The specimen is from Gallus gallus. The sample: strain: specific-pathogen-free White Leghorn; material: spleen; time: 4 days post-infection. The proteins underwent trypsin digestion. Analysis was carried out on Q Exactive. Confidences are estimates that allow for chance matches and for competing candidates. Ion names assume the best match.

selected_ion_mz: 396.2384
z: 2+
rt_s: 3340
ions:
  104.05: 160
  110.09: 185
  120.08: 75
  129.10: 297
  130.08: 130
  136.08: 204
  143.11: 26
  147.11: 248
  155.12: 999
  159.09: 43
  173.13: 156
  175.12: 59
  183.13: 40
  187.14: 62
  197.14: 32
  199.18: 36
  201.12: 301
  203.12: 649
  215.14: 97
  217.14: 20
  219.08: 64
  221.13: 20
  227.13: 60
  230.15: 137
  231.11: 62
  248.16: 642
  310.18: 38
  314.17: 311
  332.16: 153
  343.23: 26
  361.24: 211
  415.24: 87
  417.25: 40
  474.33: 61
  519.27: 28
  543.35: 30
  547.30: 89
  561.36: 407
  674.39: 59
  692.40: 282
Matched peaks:
* 147.11 = y1
* 248.16 = y2
* 361.24 = y3
* 474.33 = y4
* 561.36 = y5
* 692.40 = y6
* 231.11 = b2
* 129.10 = y1-H2O
* 230.15 = y2-H2O
* 343.23 = y3-H2O
* 543.35 = y5-H2O
* 674.39 = y6-H2O
* 203.12 = a2
* 215.14 = internal IT
* 219.08 = internal MS
* 332.16 = internal MSL
* 104.05 = Imm-M
ID: VMSLITK (0.99)
PTMs: none
Elemental formula: C35H66N8O10S
Monoisotopic mass: 790.4623 Da
Mass error: -0.0 ppm
Share of listed intensity explained: 54%
Bonds covered: 6 of 6
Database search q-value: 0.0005